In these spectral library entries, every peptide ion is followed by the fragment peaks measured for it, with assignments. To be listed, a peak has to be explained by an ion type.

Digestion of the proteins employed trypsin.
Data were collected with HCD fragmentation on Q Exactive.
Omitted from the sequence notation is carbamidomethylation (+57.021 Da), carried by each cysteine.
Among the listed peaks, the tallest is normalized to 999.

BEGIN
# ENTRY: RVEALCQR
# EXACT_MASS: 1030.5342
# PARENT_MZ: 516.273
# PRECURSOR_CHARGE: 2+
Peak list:
<72.081, 218> = immonium V
<84.045, 51> = immonium E-H2O
<86.097, 316> = immonium L/I
<101.071, 65> = immonium Q
<102.056, 26> = immonium E
<112.087, 211> = immonium R-NH3
<133.043, 35> = immonium C(cam)
<157.108, 160> = y1-H2O
<158.092, 159> = y1-NH3
<175.119, 593> = y1
<185.128, 62> = internal AL
<286.151, 55> = y2-NH3
<303.174, 37> = y2
<385.217, 123> = b3
<456.258, 54> = b4
<463.212, 38> = y3
<507.274, 223> = precursor-H2O^2
<507.761, 999> = precursor-NH3^2
<569.336, 213> = b5
<647.330, 62> = y5
<729.372, 115> = b6
<776.375, 51> = y6
<857.440, 99> = b7
<875.442, 151> = y7
END
Confidence: confident

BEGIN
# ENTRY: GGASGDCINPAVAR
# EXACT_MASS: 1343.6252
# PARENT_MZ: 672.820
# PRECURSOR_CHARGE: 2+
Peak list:
<141.066, 160> = internal AS-H2O
<158.092, 34> = a3
<159.075, 91> = internal AS
<175.119, 252> = y1
<186.087, 201> = b3
<216.096, 60> = internal GAS
<228.133, 34> = internal IN
<242.149, 114> = internal AVA
<245.122, 65> = a4
<246.156, 443> = y2
<255.107, 62> = b4-H2O
<273.119, 175> = b4
<330.137, 71> = b5
<333.083, 66> = internal GDC
<345.224, 112> = y3
<427.152, 101> = b6-H2O
<445.163, 98> = b6
<450.735, 64> = y8^2
<503.194, 151> = internal DCIN
<513.314, 999> = y5
<580.273, 70> = y11^2
<587.184, 71> = b7-H2O
<627.357, 976> = y6
<718.276, 53> = b8
<740.441, 382> = y7
<900.471, 427> = y8
<1015.495, 283> = y9
<1072.520, 526> = y10
<1159.545, 135> = y11
END
Confidence: confident

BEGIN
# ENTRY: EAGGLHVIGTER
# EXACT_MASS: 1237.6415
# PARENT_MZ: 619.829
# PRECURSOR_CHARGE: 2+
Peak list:
<86.097, 228> = immonium L/I
<102.055, 29> = a1
<110.072, 146> = immonium H
<158.092, 22> = y1-NH3
<173.092, 75> = a2
<175.119, 213> = y1
<183.076, 33> = b2-H2O
<201.087, 29> = b2
<237.135, 34> = internal HV
<297.119, 57> = b4-H2O
<315.129, 51> = b4
<400.220, 71> = a5
<406.224, 306> = y7^2
<428.210, 44> = b5
<444.220, 29> = y4-H2O
<462.230, 244> = y4
<462.768, 51> = y8^2
<491.277, 52> = y9^2
<519.788, 259> = y10^2
<537.278, 62> = a6
<547.261, 115> = b6-H2O
<555.306, 151> = y11^2
<565.272, 145> = b6
<575.314, 425> = y5
<610.823, 999> = precursor-H2O^2
<636.344, 34> = a7
<646.327, 64> = b7-H2O
<664.341, 94> = b7
<674.382, 352> = y6
<759.411, 43> = b8-H2O
<777.429, 57> = b8
<811.441, 318> = y7
<924.524, 28> = y8
<1038.561, 78> = y10
<1046.532, 24> = b11-H2O
END
Confidence: confident

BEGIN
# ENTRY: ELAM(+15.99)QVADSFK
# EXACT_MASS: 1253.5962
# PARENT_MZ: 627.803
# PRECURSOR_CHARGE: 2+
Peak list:
<101.072, 155> = immonium Q
<102.055, 111> = a1
<104.053, 100> = immonium M
<120.081, 323> = immonium F
<129.102, 863> = y1-H2O
<130.086, 152> = y1-NH3
<147.113, 356> = y1
<215.139, 999> = a2
<225.123, 142> = b2-H2O
<243.133, 288> = b2
<294.181, 146> = y2
<296.161, 282> = b3-H2O
<314.171, 104> = b3
<347.137, 165> = internal AM(+15.99)Q
<381.212, 358> = y3
<443.195, 284> = b4-H2O
<446.206, 88> = internal AM(+15.99)QV
<460.223, 164> = internal LAM(+15.99)Q
<462.710, 90> = y8-NH3^2
<471.222, 266> = y8^2
<474.745, 186> = y9-CH4SO^2
<496.239, 253> = y4
<498.225, 91> = y9-NH3^2
<506.742, 237> = y9^2
<567.277, 856> = y5
<571.251, 195> = b5-H2O
<666.347, 615> = y6
<670.325, 116> = b6-H2O
<776.394, 131> = y7-H2O
<777.380, 407> = y7-NH3
<794.403, 613> = y7
<877.443, 134> = y8-CH4SO
<941.435, 319> = y8
<948.481, 226> = y9-CH4SO
<1012.475, 364> = y9
END
Confidence: confident

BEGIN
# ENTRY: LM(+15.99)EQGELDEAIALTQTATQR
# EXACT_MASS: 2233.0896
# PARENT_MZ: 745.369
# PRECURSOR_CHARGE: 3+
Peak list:
<157.133, 107> = internal AI-CO
<175.119, 284> = y1
<185.128, 123> = internal AI
<186.087, 65> = internal QG
<187.144, 146> = internal LT-CO
<197.129, 86> = b2-CH4SO
<201.123, 62> = internal LD-CO
<212.103, 59> = internal TQ-H2O
<215.139, 174> = internal LT
<229.117, 117> = internal LD
<230.113, 98> = internal TQ
<243.133, 67> = internal EL
<245.076, 301> = internal DE
<261.126, 133> = b2
<303.177, 187> = y2
<316.114, 63> = internal DEA
<343.682, 62> = y6-H2O^2
<358.160, 198> = internal ELD
<390.168, 92> = b3
<394.206, 69> = y7-H2O^2
<403.208, 55> = y7^2
<404.224, 298> = y3
<450.749, 55> = y8-H2O^2
<475.261, 317> = y4
<486.271, 54> = y9-H2O^2
<518.226, 111> = b4
<576.310, 543> = y5
<789.380, 143> = a7
<805.415, 999> = y7
<817.371, 165> = b7
<900.492, 120> = y8-H2O
<904.403, 94> = a8
<918.499, 635> = y8
<932.395, 169> = b8
<971.525, 184> = y9-H2O
<989.536, 727> = y9
<1061.439, 211> = b9
<1068.485, 72> = b10-CH4SO
<1102.624, 152> = y10
<1114.471, 135> = b10-H2O
<1115.457, 84> = b10-NH3
<1132.481, 728> = b10
<1245.561, 100> = b11
<1316.604, 134> = b12
END
Confidence: confident